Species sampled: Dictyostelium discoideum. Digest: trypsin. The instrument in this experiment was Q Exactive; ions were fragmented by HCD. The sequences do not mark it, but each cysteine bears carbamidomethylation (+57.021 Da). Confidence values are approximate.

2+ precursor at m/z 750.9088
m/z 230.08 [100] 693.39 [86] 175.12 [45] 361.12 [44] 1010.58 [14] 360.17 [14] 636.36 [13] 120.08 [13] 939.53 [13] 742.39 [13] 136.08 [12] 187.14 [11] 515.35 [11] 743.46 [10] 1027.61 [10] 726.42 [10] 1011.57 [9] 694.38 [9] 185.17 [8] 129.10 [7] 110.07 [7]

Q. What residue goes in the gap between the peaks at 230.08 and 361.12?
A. The peaks are 131.04 apart, matching methionine (M) with residue mass 131.04.

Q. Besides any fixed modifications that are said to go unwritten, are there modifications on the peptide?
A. The answer is no.

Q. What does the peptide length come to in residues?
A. 13 residues in total.

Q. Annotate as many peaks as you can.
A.
mz,ion
175.12,y1
230.08,b2
361.12,b3
515.35,y4
636.36,y11++
693.39,y12++
726.42,y6-NH3
742.39,precursor-NH3++
743.46,y6
939.53,y8-NH3
1010.58,y9-NH3
1027.61,y9

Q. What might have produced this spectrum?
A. {"DNMLANVVEALRR": "very strong, 99%"}